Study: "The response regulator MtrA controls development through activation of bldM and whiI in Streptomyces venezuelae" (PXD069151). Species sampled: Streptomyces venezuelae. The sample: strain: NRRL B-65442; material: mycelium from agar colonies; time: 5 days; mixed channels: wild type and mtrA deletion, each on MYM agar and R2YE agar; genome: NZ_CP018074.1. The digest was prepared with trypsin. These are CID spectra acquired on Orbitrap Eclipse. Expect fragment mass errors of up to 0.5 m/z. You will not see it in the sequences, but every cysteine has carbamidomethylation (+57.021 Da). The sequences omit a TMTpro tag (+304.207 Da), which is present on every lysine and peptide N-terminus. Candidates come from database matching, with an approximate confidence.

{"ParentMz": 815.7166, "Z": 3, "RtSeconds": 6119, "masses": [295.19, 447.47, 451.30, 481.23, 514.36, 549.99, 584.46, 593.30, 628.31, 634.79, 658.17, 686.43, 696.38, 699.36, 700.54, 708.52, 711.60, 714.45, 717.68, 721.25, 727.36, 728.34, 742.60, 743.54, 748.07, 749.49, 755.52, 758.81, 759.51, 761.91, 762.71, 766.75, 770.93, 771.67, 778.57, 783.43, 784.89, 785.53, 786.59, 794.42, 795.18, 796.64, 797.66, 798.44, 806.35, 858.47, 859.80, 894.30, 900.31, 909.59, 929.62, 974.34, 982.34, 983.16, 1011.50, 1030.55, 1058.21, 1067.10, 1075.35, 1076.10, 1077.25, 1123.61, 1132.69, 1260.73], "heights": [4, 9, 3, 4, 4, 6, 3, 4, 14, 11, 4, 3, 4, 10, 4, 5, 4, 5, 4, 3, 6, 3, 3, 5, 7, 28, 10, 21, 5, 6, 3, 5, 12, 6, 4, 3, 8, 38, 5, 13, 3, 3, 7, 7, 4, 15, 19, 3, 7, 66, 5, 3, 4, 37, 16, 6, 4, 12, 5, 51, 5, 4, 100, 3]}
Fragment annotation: [(295.19, "y2"), (481.23, "y4"), (628.31, "y5"), (634.79, "b9-H2O++"), (696.38, "b3"), (699.36, "b10-H2O++"), (708.52, "b10++"), (727.36, "y6"), (728.34, "y6 isotope"), (755.52, "a4"), (758.81, "b11++"), (783.43, "b4"), (785.53, "b12-H2O++"), (794.42, "b12++"), (858.47, "y7"), (859.80, "b13++"), (909.59, "b14++"), (929.62, "y8"), (983.16, "b15++"), (1011.50, "b16++"), (1030.55, "y9"), (1067.10, "b17-H2O++"), (1076.10, "b17++"), (1132.69, "b18++"), (1260.73, "y11")]
Proposed peptides: {"YDLSEDASTETAMVFGELY": "very likely"}
PTMs: only the fixed ones | Error: +0.6 ppm | Explained intensity: 69% | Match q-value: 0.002 | Measured neutral mass: 2444.128 Da | Peptide ends: one end was not made by the enzyme